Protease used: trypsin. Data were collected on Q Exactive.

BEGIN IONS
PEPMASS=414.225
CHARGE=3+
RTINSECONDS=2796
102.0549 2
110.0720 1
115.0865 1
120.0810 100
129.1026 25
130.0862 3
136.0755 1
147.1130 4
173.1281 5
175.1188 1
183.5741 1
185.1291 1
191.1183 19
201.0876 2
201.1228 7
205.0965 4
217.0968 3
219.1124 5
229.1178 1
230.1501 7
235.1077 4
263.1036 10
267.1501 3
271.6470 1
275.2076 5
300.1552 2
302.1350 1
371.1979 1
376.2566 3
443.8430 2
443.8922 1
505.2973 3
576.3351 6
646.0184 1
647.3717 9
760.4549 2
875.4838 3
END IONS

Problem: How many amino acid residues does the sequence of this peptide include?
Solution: Number of residues: 11.

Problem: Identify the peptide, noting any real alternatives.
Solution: AFFDLAAETKK (prob. 99%)

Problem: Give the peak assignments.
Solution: 147.1130 (y1), 275.2076 (y2), 376.2566 (y3), 505.2973 (y4), 576.3351 (y5), 647.3717 (y6), 760.4549 (y7), 875.4838 (y8), 219.1124 (b2), 129.1026 (y1-H2O), 130.0862 (y1-NH3), 191.1183 (a2), 185.1291 (internal-LA), 201.0876 (internal-AE), 201.1228 (internal-DL-CO), 229.1178 (internal-DL), 230.1501 (internal-TK), 235.1077 (internal-FD-CO), 263.1036 (internal-FD), 300.1552 (internal-DLA), 302.1350 (internal-AET), 102.0549 (immonium E), 120.0810 (immonium F)

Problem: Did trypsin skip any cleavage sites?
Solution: n = 1; after K10.

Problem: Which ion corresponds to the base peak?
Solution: The signal at m/z 120.0810 is annotated immonium F: the immonium ion of phenylalanine.